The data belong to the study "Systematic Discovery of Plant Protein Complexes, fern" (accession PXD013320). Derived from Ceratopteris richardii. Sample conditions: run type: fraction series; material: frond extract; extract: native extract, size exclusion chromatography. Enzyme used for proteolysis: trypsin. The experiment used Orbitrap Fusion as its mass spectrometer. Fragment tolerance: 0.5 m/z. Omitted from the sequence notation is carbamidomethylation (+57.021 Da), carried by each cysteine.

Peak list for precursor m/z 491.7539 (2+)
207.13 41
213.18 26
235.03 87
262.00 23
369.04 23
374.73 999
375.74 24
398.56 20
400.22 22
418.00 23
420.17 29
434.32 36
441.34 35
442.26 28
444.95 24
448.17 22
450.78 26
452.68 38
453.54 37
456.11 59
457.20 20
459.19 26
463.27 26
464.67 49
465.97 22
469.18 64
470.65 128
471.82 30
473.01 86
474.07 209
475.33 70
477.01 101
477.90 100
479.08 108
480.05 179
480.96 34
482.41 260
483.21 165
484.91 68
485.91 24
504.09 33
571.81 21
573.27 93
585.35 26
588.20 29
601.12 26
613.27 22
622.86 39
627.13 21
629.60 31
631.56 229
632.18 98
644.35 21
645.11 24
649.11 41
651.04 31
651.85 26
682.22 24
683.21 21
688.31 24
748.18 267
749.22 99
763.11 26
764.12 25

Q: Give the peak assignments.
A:
262.00  y2
504.09  y4
748.18  y6
374.73  y6²⁺
235.03  b2
479.08  b4
482.41  p-H2O²⁺
749.22  y6 13C

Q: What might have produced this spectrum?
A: FSPFIESR - 95%

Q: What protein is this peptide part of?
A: Peroxin-7 (KP509_22G034100, A0A8T2S4W7), residues 16 to 23 (not unique: other genes encoding it, 1).